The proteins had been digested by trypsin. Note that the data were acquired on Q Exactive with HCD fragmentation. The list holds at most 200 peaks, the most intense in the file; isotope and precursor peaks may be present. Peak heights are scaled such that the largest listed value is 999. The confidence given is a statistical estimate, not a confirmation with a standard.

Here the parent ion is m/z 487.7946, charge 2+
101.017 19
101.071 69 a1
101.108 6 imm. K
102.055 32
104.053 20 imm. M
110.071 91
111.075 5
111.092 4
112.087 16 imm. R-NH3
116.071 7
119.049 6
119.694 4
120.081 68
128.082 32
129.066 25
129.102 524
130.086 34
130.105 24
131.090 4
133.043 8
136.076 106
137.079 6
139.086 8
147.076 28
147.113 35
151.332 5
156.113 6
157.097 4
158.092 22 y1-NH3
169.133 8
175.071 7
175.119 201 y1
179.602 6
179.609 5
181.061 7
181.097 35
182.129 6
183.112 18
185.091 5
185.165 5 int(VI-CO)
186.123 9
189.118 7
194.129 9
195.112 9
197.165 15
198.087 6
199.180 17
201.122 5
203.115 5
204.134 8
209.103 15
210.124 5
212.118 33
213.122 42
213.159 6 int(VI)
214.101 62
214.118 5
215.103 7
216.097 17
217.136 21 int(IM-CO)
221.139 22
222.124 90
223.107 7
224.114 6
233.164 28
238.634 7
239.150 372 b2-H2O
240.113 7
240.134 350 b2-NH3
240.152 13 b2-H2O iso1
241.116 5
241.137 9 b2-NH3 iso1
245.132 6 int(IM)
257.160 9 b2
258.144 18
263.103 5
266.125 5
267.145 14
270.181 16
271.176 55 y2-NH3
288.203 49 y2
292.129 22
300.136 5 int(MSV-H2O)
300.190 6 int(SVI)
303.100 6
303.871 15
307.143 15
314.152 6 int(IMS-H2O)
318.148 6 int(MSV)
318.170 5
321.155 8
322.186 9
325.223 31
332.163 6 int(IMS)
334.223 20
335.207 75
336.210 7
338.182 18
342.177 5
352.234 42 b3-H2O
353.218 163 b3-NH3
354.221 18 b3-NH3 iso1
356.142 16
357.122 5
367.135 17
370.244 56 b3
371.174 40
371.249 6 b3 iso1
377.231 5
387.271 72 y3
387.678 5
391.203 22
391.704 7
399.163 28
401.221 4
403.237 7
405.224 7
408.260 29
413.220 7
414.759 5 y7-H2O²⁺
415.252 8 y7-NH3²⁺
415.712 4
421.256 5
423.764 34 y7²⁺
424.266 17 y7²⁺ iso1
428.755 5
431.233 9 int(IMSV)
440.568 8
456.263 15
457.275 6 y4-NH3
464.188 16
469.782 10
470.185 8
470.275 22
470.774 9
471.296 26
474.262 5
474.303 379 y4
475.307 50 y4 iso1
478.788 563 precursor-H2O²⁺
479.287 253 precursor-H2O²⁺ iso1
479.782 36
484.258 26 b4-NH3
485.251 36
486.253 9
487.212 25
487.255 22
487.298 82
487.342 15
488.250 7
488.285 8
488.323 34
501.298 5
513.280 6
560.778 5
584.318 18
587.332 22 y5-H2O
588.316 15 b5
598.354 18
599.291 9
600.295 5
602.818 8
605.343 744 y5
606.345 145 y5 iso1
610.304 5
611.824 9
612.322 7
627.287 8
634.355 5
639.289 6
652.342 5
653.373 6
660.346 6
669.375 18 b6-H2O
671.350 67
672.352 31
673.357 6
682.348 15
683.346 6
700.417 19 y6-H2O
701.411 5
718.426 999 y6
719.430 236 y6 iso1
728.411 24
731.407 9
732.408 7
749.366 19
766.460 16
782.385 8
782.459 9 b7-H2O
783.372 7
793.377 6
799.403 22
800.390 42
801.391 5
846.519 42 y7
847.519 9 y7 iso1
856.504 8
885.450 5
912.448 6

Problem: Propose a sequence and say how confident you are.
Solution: QKIMSVIR [0.99]

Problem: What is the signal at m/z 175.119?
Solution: m/z 175.119 is identified as y1, representing the last residue (R), charge 1+.

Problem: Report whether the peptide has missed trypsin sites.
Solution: Missed cleavage count: 1; located after K2.

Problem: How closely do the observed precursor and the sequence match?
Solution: The calculated m/z is 487.7944, so the error is +0.4 ppm.